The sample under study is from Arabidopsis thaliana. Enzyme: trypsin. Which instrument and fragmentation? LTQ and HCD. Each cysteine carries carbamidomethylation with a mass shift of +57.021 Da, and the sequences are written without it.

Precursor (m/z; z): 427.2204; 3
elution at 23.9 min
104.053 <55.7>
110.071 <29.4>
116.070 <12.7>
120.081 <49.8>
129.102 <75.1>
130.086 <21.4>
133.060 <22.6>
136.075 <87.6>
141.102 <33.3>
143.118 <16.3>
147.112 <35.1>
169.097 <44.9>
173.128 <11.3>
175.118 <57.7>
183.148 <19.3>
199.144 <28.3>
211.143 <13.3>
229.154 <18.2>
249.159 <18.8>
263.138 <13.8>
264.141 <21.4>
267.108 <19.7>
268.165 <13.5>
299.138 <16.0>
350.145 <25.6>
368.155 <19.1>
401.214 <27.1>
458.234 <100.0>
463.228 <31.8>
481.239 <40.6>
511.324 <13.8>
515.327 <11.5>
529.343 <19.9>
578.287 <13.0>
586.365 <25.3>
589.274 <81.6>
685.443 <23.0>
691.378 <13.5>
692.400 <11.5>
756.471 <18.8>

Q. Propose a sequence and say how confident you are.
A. EHTLPIMGPER
Conf.: confident

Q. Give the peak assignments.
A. 104.053 immonium M, 110.071 immonium H, 175.118 y1+, 183.148 internal LP-CO, 211.143 internal LP, 267.108 b2+, 350.145 b3-H2O+, 368.155 b3+, 401.214 y3+, 458.234 y4+, 463.228 b4-H2O+, 481.239 b4+, 578.287 b5+, 589.274 y5+, 691.378 b6+

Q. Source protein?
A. Inositol hexakisphosphate and diphosphoinositol-pentakisphosphate kinase VIP1 (VIP1, F4J8C6), residues 974 to 984 (shared; other genes: 8).

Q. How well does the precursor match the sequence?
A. Theoretical m/z 427.2203; mass error +0.2 ppm.

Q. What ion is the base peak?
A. m/z 458.234 is assigned as y4+, that is, the last 4 residues (GPER), charge 1+.